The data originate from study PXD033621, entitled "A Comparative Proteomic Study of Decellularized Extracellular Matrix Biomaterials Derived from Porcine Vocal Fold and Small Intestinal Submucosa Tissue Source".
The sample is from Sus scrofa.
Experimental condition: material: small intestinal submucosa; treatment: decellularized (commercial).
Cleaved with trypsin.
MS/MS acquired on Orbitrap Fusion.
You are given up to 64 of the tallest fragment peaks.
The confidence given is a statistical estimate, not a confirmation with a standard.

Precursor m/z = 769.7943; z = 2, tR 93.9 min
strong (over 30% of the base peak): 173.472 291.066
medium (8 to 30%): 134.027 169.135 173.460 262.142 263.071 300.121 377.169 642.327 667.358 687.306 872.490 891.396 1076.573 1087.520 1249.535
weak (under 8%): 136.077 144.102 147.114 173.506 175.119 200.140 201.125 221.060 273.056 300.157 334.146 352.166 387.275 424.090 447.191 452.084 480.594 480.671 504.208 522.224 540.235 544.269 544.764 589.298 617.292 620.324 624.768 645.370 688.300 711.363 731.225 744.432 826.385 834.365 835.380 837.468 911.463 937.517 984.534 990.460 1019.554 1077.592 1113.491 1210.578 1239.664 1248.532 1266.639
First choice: C[Carboxymethyl]EC[Carboxymethyl]PVGFFYN[Deamidated]DK - 99%
Precursor error: -0.1 ppm
Bond coverage: 10 of 11
Peak identities: 134.027 (a1); 136.077 (Imm-Y); 147.114 (y1); 262.142 (y2); 263.071 (a2); 273.056 (b2-H2O); 291.066 (b2); 352.166 (int GFF); 377.169 (y3); 424.090 (a3); 452.084 (b3); 522.224 (y4-H2O); 540.235 (y4); 544.269 (y9++); 624.768 (y10++); 687.306 (y5); 834.365 (y6); 891.396 (y7); 990.460 (y8); 1087.520 (y9); 1248.532 (y10); 1249.535 (y10 iso1)